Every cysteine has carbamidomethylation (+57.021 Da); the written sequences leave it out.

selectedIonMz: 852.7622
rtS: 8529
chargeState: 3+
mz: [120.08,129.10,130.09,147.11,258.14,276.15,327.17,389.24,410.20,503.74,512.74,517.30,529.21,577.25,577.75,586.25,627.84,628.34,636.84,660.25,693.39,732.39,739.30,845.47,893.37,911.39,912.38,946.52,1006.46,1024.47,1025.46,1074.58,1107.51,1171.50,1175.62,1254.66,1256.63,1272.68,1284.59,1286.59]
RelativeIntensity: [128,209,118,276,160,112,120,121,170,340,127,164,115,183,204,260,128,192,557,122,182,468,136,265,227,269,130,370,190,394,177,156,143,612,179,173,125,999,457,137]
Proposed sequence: DAGVHSGDATLM(ox)LPTQTISQGAIEK
Confidence in the match: 0.99
PTMs: oxidation on M12
Formula: C107H178N30O40S
Calculated mass: 2555.2537 Da
Share of listed intensity explained: 88%
Bonds covered: 14 of 24
Neutral mass: 2555.265 Da
What each peak is: y1-H2O = 129.10 | y1-NH3 = 130.09 | y1 = 147.11 | y2-H2O = 258.14 | y2 = 276.15 | int. PTQ = 327.17 | y3 = 389.24 | b11-H2O++ = 503.74 | b11++ = 512.74 | y5 = 517.30 | b12-H2O++ = 577.25 | b12-H2O++ 13C = 577.75 | b12++ = 586.25 | y12-H2O++ = 627.84 | y6-NH3 = 628.34 | y12++ = 636.84 | y13++ = 693.39 | y7 = 732.39 | b8 = 739.30 | y8 = 845.47 | b10-H2O = 893.37 | b10 = 911.39 | y9 = 946.52 | b11-H2O = 1006.46 | b11 = 1024.47 | y10 = 1074.58 | b12-CH4SO = 1107.51 | b12 = 1171.50 | y11 = 1175.62 | y12-H2O = 1254.66 | y12 = 1272.68 | b13 = 1284.59

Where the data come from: Sample species: Homo sapiens. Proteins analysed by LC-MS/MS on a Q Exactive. Conditions of this sample: method: Q Exactive, LC-MS/MS. The technique used to fragment the peptides was HCD.